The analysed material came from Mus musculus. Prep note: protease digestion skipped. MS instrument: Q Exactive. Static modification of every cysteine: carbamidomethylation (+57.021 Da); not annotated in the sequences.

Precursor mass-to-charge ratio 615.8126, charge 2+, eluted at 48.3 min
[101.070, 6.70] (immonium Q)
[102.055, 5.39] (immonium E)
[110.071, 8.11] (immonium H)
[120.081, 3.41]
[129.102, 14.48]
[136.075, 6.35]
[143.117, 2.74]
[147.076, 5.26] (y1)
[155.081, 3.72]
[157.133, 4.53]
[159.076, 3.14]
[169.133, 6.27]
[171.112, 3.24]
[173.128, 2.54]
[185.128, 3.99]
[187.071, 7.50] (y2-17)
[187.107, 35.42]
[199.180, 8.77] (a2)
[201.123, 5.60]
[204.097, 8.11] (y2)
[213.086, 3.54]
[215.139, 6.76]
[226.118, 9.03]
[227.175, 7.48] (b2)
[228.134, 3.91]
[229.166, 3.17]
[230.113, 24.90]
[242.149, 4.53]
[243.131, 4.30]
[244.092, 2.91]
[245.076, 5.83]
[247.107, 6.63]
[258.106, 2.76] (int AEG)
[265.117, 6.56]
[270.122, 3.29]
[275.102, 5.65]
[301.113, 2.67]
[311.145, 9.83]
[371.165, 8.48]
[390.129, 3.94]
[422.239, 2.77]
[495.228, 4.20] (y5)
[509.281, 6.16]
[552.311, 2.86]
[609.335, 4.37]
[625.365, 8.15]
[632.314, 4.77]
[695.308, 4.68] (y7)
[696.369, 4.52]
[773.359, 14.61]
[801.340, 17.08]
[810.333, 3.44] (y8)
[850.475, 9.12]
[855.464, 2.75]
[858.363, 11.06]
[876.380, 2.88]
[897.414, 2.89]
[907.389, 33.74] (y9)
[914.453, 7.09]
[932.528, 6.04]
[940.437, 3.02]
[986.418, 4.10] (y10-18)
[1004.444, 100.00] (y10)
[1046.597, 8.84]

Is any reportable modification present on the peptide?
The answer is no.

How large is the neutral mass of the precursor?
A neutral mass of 1229.611 Da follows from (m/z − 1.00728) × 2.

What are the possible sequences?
{"LLPPDAEGPHGQ": 0.90}

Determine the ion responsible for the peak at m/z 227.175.
It is b2 at m/z 227.175: the first 2 residues (LL), charge 1+.

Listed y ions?
y1, y2, y5, y7, y8, y9 and y10.

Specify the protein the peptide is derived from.
Carbonyl reductase [NADPH] 1 (Cbr1, P48758), residues 256 to 267; number of other genes with the same peptide: 1.

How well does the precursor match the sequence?
That is an error of +5.4 ppm, since the calculated m/z is 615.8093.